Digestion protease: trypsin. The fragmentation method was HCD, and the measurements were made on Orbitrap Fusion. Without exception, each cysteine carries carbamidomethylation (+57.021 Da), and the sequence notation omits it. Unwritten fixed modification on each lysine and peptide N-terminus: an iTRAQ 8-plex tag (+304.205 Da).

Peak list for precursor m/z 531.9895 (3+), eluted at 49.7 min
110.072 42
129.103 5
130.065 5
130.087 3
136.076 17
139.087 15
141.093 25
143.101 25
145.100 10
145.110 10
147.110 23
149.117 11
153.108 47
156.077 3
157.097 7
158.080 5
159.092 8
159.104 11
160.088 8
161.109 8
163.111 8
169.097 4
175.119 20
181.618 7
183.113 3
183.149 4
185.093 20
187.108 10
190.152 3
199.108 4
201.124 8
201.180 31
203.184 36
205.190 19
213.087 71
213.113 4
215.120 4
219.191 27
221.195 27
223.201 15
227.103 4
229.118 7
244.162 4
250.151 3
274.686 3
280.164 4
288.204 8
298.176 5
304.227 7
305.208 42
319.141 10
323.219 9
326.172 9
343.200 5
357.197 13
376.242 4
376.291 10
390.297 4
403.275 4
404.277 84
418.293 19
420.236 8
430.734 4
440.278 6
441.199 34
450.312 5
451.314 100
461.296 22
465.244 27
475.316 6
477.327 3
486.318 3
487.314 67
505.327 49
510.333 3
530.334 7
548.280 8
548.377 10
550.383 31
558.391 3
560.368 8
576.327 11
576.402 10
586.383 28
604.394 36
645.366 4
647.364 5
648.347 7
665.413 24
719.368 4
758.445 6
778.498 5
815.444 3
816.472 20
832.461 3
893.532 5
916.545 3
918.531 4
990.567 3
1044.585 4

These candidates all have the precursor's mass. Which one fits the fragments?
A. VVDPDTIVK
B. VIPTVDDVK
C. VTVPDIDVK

The answer is C. Matched b and y ions: 5 for A, 5 for B and 11 for C.

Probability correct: 99%
What each peak is: 280.164 -> internal-TVP-H2O | 298.176 -> internal-TVP | 326.172 -> internal-PDI | 376.291 -> a1+ | 404.277 -> b1+ | 441.199 -> internal-PDID | 451.314 -> y1+ | 477.327 -> a2+ | 487.314 -> b2-H2O+ | 505.327 -> b2+ | 550.383 -> y2+ | 576.402 -> a3+ | 586.383 -> b3-H2O+ | 604.394 -> b3+ | 665.413 -> y3+ | 778.498 -> y4+ | 816.472 -> b5+ | 893.532 -> y5+ | 990.567 -> y6+ | 1044.585 -> b7+